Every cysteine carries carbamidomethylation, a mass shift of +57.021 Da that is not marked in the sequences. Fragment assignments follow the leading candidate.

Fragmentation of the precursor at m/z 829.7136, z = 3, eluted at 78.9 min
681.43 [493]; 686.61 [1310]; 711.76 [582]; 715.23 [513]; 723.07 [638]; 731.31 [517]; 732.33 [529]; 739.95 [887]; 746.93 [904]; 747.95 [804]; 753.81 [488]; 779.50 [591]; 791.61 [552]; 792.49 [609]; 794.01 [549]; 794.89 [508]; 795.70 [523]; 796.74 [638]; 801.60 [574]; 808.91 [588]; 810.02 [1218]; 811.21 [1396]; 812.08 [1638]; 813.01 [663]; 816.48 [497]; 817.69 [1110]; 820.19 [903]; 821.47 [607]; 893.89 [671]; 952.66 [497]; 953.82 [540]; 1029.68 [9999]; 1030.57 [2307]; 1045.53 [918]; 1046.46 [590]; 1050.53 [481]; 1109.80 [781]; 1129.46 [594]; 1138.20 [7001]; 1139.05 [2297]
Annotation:
b14-H2O²⁺: 746.93
y5: 779.50
y15²⁺: 952.66
y17²⁺: 1029.68
b11: 1129.46
y19²⁺: 1138.20
Ranked matches:
1. IVGCPGDEGEDEHDVVWFWLK | 90%
Chemical formula: C113H159N27O35S; Calculated monoisotopic mass: 2486.1213 Da; Precursor error: -0.9 ppm; Backbone bonds with an ion: 5 of 20; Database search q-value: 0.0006; Neutral mass: 2486.119 Da; Residues the ladder does not order: I1-V2, G3-C4, P5-G6, D7-D11, E12-V16, W17-K21

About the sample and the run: Cleavage enzyme: trypsin. The peptide ions were fragmented by CID. Fragment tolerance: 0.5 m/z.